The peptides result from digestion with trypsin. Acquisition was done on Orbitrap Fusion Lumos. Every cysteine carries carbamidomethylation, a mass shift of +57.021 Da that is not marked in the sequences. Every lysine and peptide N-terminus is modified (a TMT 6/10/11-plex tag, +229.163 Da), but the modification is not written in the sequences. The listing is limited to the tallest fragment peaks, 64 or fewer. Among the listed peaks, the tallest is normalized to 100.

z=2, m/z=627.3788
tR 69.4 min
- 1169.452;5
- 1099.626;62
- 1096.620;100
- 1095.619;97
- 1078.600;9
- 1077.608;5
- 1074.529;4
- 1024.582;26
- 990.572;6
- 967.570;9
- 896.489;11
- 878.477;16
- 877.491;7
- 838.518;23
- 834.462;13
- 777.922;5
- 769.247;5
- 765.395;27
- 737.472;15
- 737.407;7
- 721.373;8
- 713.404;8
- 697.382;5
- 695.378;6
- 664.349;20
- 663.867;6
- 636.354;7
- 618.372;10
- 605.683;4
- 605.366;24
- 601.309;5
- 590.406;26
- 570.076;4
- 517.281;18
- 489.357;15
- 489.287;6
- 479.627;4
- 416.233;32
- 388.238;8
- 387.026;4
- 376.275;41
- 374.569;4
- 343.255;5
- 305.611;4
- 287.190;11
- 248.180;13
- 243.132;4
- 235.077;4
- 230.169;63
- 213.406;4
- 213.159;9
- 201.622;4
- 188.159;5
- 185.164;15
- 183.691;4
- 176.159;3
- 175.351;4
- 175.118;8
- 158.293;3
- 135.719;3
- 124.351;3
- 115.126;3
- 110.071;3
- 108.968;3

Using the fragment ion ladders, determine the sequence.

From precursor m/z 627.3788 and charge 2+, the neutral mass comes to 1252.743 Da.

y series, C-terminal residue first, counted from water plus a proton (19.018):
y1 376.275: +357.257 = K(+229.16)
y2 489.357: +113.082 = L/I
y3 590.406: +101.049 = T
y4 737.472: +147.066 = F
y5 838.518: +101.046 = T
y6 967.570: +129.052 = E
From the final y ion to the whole peptide (MH+): 286.18 = G with the terminal +229.16

The b ions, taken from the N-terminus, build up from a proton (1.007):
b1 287.190: +286.183 = G with the terminal +229.16
b2 416.233: +129.043 = E
b3 517.281: +101.048 = T
b4 664.349: +147.068 = F
b5 765.395: +101.046 = T
b6 878.477: +113.082 = L/I
Mass difference, last b ion to MH+ minus H2O: 357.26 = K(+229.16)

The spectrum matches GETFTLK, whose calculated mass is 1252.743 Da. These steps cannot tell L from I.

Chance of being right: 99%
Assignments:
230.169  intact tag
376.275  y1
416.233  b2
765.395  b5
590.406  y3
838.518  y5
664.349  b4
517.281  b3
878.477  b6
737.472  y4
489.357  y2
287.190  b1
618.372  prec-H2O^2
967.570  y6
388.238  a2
636.354  a4
489.287  a3